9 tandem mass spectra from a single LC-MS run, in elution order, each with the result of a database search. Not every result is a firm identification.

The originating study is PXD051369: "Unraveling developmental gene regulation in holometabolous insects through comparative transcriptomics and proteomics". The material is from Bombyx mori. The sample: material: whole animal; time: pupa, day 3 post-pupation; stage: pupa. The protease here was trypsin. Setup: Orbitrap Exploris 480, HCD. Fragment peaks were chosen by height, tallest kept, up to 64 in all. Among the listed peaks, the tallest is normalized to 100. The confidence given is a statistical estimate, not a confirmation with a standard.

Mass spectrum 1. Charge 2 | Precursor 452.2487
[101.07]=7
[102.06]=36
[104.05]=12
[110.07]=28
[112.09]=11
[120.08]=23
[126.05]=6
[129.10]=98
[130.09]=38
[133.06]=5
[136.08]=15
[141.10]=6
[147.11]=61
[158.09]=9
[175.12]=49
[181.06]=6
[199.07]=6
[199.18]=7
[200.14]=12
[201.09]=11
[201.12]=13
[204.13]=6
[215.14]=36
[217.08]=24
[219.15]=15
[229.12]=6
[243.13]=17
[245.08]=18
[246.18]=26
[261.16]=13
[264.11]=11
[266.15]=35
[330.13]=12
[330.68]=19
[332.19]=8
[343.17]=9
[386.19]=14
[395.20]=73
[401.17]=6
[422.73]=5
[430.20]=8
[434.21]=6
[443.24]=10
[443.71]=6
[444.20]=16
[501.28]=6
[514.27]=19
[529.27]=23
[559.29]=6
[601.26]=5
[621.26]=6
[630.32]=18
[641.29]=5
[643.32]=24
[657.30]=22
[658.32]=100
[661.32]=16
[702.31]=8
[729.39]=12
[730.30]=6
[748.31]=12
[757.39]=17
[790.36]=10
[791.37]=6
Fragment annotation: 147.11: y1+, 246.18: y2+, 343.17: b3+, 529.27: b5+, 658.32: b6+, 757.39: b7+, 129.10: y1-H2O+, 130.09: y1-NH3+, 641.29: b6-NH3+, 501.28: a5+, 630.32: a6+, 729.39: a7+, 102.06: imm E, 112.09: imm R-NH3
Matches: {"RADSVEVK": 0.85, "something unlisted": 0.15}
Measured neutral mass: 902.483 Da

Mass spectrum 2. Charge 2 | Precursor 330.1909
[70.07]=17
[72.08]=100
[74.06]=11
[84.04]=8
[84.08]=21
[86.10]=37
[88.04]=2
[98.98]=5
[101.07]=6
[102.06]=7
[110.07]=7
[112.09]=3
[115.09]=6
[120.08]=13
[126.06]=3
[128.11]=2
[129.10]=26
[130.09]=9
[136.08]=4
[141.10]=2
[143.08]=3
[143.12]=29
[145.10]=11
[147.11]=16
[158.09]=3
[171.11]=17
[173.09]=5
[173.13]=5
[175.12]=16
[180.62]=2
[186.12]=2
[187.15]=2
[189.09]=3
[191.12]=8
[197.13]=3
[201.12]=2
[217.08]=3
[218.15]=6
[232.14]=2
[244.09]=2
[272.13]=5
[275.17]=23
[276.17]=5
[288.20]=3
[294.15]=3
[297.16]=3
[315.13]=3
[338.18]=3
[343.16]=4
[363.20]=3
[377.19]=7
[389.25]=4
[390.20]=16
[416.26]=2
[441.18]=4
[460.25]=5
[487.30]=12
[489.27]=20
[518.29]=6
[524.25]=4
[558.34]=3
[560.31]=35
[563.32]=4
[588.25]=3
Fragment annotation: 147.11: y1+, 218.15: y2+, 275.17: y3+, 390.20: y4+, 489.27: y5+, 560.31: y6+, 171.11: b2+, 129.10: y1-H2O+, 130.09: y1-NH3+, 201.12: y2-NH3+, 143.12: a2+, 244.09: int(DGA), 272.13: int(VDG), 343.16: int(AVDG), 72.08: imm V, 84.08: imm K-NH3, 88.04: imm D
Matches: {"VAVDGAK": 0.95}
Measured neutral mass: 658.367 Da

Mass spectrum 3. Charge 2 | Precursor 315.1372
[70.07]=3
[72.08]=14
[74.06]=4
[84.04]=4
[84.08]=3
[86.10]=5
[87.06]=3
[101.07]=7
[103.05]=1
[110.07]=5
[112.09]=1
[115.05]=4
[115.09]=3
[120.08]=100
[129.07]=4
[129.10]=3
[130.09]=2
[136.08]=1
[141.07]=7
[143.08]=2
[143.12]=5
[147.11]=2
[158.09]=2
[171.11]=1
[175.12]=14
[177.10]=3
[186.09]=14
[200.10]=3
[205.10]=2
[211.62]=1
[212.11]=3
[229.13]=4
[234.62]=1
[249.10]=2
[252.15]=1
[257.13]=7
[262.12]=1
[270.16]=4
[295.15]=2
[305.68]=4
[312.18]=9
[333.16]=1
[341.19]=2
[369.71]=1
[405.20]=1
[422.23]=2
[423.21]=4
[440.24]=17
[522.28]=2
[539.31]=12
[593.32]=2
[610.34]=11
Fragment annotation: none made
Matches: unknown
Measured neutral mass: 628.260 Da
Part of the spectrum fits: FGGAAVQHR/3 at m/z 314.84, with 175.12: y1+, 205.10: b2+, 262.12: b3+, 312.18: y2+, 333.16: b4+, 440.24: y3+, 539.31: y4+, 610.34: y5+

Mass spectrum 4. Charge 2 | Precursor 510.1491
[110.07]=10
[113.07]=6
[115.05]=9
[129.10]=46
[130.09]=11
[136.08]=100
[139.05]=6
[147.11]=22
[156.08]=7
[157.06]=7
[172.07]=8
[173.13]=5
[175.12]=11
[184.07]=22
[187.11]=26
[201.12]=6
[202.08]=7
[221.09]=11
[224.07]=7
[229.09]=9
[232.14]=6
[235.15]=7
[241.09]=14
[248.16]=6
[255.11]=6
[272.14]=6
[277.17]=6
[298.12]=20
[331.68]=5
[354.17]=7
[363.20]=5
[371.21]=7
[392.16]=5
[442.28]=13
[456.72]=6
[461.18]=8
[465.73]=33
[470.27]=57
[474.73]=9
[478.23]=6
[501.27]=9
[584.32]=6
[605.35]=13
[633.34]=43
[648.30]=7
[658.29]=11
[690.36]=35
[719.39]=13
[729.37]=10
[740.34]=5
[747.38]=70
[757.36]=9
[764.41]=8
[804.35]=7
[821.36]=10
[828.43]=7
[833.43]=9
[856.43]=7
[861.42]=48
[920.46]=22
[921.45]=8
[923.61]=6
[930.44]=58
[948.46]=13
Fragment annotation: none made
Matches: unidentified
Measured neutral mass: 1018.284 Da

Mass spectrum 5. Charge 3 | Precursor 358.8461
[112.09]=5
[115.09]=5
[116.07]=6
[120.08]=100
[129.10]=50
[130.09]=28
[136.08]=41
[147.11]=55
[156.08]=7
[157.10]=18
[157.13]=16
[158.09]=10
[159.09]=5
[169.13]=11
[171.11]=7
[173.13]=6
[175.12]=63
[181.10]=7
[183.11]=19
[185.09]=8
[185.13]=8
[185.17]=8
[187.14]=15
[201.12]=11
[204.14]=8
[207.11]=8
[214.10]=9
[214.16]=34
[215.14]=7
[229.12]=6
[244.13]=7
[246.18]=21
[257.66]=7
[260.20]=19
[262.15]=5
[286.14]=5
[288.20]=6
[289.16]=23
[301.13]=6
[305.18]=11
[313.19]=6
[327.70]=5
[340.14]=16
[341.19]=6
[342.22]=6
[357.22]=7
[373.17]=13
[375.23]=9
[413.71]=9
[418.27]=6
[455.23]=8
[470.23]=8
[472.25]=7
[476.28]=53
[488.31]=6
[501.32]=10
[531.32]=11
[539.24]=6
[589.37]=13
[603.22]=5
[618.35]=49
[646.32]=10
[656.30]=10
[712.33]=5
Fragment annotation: 147.11: y1+, 204.14: y2+, 341.19: y3+, 470.23: y4+, 286.14: y5++, 413.71: y8++, 129.10: y1-H2O+, 130.09: y1-NH3+, 712.33: y7-NH3+, 455.23: y9-H2O++, 120.08: imm F
Matches: {"FTPSATEHGK": 0.65, "something unlisted": 0.35}
Measured neutral mass: 1073.516 Da

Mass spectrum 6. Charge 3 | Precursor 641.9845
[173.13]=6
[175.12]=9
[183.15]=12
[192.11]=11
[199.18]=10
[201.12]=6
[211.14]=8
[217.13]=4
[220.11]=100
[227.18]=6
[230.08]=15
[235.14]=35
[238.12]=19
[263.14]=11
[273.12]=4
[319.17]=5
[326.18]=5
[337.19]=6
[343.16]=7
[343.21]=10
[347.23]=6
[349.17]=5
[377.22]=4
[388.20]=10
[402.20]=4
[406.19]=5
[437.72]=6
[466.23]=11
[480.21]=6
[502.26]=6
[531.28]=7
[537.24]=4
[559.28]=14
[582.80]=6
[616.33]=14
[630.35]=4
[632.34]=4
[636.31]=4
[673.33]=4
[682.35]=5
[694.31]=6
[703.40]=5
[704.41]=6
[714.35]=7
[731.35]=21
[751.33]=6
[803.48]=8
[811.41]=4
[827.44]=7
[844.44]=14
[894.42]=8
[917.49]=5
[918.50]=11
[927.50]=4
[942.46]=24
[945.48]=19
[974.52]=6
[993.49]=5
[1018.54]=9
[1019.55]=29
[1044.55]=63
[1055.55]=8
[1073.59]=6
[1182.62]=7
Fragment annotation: none made
Matches: unidentified
Measured neutral mass: 1922.932 Da

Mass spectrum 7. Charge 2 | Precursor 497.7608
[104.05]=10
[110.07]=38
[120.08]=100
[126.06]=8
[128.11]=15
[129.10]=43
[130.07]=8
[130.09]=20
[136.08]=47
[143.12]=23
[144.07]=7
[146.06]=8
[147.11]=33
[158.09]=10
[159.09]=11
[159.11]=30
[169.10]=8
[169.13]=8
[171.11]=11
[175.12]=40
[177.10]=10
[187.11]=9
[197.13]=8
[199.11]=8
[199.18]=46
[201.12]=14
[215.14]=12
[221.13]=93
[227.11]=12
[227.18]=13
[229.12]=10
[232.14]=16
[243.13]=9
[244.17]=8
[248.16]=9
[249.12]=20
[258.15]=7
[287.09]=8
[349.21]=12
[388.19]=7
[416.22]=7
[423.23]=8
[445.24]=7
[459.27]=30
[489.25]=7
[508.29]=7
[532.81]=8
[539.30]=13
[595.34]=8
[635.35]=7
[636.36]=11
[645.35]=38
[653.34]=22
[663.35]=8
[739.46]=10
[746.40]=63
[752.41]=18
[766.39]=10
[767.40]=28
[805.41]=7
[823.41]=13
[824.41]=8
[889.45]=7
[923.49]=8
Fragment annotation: 175.12: y1+, 459.27: y4+, 645.35: y5+, 746.40: y6+, 249.12: b2+, 158.09: y1-NH3+, 221.13: a2+, 489.25: precursor-NH3++, 120.08: imm F, 159.09: imm W
Matches: {"TFTWGNLR": 0.70, "something unlisted": 0.30}
Measured neutral mass: 993.507 Da

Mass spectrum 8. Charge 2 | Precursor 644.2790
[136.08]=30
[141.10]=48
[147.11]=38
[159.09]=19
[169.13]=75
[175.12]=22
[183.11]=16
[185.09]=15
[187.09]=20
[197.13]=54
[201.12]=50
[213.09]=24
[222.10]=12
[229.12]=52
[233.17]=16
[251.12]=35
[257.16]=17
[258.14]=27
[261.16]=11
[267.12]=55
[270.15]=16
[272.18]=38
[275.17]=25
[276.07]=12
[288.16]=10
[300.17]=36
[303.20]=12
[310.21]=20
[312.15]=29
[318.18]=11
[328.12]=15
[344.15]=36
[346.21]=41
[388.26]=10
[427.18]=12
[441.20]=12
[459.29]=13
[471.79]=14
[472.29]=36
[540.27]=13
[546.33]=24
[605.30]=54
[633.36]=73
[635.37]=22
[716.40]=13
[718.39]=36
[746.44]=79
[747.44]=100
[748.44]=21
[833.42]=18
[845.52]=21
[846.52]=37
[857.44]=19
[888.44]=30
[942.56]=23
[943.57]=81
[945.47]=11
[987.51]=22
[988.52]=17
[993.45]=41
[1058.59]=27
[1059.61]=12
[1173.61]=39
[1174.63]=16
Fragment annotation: 175.12: y1+, 605.30: y5+, 718.39: y6+, 833.42: y7+, 993.45: y8+, 267.12: a2+, 136.08: imm Y
Matches: {"MYC[Carbamidomethyl]DLPEFGR": 0.90}
Measured neutral mass: 1286.543 Da

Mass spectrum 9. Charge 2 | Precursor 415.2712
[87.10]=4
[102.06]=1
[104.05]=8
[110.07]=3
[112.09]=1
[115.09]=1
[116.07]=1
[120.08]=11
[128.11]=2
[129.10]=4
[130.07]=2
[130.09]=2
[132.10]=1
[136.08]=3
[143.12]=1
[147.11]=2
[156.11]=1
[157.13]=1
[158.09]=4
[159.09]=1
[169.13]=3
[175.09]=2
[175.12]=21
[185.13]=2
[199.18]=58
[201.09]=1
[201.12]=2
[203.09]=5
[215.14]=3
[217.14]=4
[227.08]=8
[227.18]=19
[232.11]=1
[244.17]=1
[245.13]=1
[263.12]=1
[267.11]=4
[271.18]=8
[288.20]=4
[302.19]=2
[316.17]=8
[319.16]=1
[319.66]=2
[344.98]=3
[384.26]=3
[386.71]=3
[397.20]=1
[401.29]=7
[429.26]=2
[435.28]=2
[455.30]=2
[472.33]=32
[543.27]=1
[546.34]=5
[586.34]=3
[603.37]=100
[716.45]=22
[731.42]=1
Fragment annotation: 175.12: y1+, 288.20: y2+, 401.29: y3+, 472.33: y4+, 603.37: y5+, 302.19: y5++, 716.45: y6+, 227.18: b2+, 429.26: b4+, 158.09: y1-NH3+, 271.18: y2-NH3+, 384.26: y3-NH3+, 455.30: y4-NH3+, 586.34: y5-NH3+, 199.18: a2+, 157.13: int(AL-CO), 175.09: int(MA-CO), 185.13: int(AL), 203.09: int(MA), 217.14: int(LM-CO), 245.13: int(LM), 316.17: int(LMA), 104.05: imm M, 112.09: imm R-NH3
Matches: {"LLMALLR": 0.95}
Measured neutral mass: 828.528 Da